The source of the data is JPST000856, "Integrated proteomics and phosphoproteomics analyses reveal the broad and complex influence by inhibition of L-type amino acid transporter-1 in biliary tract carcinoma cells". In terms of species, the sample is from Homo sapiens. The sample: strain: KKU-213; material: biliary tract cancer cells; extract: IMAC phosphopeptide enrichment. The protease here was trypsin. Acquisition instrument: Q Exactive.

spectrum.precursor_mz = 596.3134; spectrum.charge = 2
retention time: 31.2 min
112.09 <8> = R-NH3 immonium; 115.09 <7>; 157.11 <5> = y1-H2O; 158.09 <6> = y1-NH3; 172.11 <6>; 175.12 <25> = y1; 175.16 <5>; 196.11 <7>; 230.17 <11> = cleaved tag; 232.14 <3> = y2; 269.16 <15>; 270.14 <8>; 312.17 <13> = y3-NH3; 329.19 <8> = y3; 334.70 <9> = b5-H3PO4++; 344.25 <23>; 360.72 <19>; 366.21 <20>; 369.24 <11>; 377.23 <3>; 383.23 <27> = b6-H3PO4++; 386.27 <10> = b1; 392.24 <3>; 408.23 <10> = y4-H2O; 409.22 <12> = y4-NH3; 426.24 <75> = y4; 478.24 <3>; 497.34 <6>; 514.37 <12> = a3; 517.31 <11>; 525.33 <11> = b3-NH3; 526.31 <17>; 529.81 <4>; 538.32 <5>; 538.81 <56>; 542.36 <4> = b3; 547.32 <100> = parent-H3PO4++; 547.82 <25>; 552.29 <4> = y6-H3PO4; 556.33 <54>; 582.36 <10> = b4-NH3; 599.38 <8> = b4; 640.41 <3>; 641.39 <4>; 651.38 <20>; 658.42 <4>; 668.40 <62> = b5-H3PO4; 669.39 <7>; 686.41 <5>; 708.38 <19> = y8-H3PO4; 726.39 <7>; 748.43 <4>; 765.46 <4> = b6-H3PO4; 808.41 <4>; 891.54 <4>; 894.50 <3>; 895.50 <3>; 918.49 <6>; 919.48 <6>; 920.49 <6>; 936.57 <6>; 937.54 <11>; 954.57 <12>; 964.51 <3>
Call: [+229.1629]-RGVGS[+79.9663]PPGR (99%)
Mods: a TMT 6/10/11-plex tag on the N-terminus and phosphorylation on S5
Formula: C44[13C]4H84N16[15N]O16P
Calculated monoisotopic mass: 1190.6124 Da
Error: -0.1 ppm
Matched intensity: 52%
Cleavages seen: 7 of 8
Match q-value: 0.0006
Protein: Histone-lysine N-methyltransferase NSD2 (NSD2, O96028)
Protein positions: 433-441
Measured neutral mass: 1190.612 Da